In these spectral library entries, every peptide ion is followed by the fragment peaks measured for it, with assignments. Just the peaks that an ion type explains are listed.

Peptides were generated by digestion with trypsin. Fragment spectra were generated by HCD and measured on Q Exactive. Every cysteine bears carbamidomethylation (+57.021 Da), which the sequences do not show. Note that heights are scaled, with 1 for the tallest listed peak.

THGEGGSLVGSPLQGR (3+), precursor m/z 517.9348
    110.071 Th / 0.098 [immonium H]
    175.119 Th / 0.246 [y1]
    232.140 Th / 0.080 [y2]
    239.117 Th / 0.130 [b2]
    244.092 Th / 0.197 [internal GEG]
    285.671 Th / 0.388 [y5(2+)]
    315.166 Th / 0.069 [internal GGSL]
    348.693 Th / 0.079 [y7-H2O(2+)]
    360.197 Th / 0.158 [y3]
    473.283 Th / 0.175 [y4]
    570.335 Th / 0.627 [y5]
    608.241 Th / 0.316 [b7-H2O]
    626.251 Th / 0.387 [b7]
    657.369 Th / 0.137 [y6]
    696.378 Th / 0.206 [y7-H2O]
    711.340 Th / 0.104 [a8]
    714.388 Th / 1.000 [y7]
    721.323 Th / 0.308 [b8-H2O]
    739.335 Th / 0.467 [b8]
    813.457 Th / 0.142 [y8]
Estimated confidence: 99%

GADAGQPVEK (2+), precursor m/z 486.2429
    129.066 Th / 0.623 [b2]
    129.102 Th / 0.297 [y1-H2O]
    130.087 Th / 0.096 [y1-NH3]
    147.113 Th / 0.186 [y1]
    244.093 Th / 0.576 [b3]
    258.144 Th / 0.356 [y2-H2O]
    276.155 Th / 0.266 [y2]
    283.141 Th / 0.060 [internal GQP]
    287.135 Th / 0.051 [a4]
    315.129 Th / 0.056 [b4]
    326.172 Th / 0.208 [internal PVE]
    372.151 Th / 0.077 [b5]
    375.221 Th / 0.053 [y3]
    422.216 Th / 0.049 [y8(2+)]
    454.269 Th / 0.055 [y4-H2O]
    472.275 Th / 1.000 [y4]
    582.319 Th / 0.052 [y5-H2O]
    583.311 Th / 0.092 [y5-NH3]
    657.356 Th / 0.487 [y6]
    728.386 Th / 0.201 [y7]
    843.419 Th / 0.234 [y8]
Estimated confidence: 99%

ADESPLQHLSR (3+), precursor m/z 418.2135
    110.071 Th / 0.402 [immonium H]
    158.091 Th / 0.171 [y1-NH3]
    159.076 Th / 0.485 [a2]
    175.118 Th / 1.000 [y1]
    187.071 Th / 0.477 [b2]
    262.150 Th / 0.323 [y2]
    311.674 Th / 0.194 [y5-H2O(2+)]
    377.223 Th / 0.177 [y6(2+)]
    425.747 Th / 0.602 [y7(2+)]
    469.264 Th / 0.169 [y8(2+)]
    512.294 Th / 0.841 [y4]
    640.352 Th / 0.721 [y5]
    753.436 Th / 0.421 [y6]
    850.490 Th / 0.412 [y7]
Estimated confidence: 99%